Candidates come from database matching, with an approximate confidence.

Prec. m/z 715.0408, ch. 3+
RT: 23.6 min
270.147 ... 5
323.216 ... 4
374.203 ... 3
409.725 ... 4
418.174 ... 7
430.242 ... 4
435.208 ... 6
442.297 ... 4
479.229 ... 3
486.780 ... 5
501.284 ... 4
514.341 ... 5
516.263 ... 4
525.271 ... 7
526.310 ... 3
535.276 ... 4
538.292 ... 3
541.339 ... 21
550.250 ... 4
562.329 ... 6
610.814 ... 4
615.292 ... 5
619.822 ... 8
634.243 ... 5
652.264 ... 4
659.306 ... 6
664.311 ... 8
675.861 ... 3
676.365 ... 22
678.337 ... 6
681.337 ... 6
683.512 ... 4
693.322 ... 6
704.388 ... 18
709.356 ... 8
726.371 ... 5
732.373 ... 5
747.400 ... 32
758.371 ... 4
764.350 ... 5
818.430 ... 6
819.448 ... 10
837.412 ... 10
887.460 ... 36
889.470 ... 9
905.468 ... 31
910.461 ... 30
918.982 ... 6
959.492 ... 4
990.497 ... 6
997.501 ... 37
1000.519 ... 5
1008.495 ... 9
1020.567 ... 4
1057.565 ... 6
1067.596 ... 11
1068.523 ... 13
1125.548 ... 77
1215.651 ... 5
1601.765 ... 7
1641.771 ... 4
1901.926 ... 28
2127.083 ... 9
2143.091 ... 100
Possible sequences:
1. KIVEAYNSIGASYANTDKAK - favoured, 70%
2. KVIEAYNSIGASYANTDKAK - outside chance, 30%
Another sequence also explains some of the peaks.
Neutral mass: 2142.101 Da
Interpreted peaks for the leading candidate:
m/z 2143.091: parent
m/z 1125.548: y11
m/z 997.501: y9
m/z 887.460: b8-H2O
m/z 747.400: y7
m/z 905.468: b8
m/z 910.461: y8
m/z 1901.926: y18
m/z 676.365: y6
m/z 541.339: b5
m/z 704.388: b6
m/z 1068.523: y10
m/z 837.412: y16++
m/z 619.822: y12++
m/z 709.356: parent-NH3+++
m/z 1057.565: b10-H2O
m/z 990.497: b19-NH3++
m/z 818.430: b7
m/z 562.329: y5
m/z 1215.651: b12-H2O
m/z 409.725: b7++
m/z 610.814: y12-H2O++
m/z 538.292: b10++
m/z 374.203: y7++

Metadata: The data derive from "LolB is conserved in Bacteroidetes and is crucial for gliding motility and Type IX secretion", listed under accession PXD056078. The sample under study is from Flavobacterium johnsoniae. Peptides were generated by digestion with trypsin. Measured on timsTOF Pro.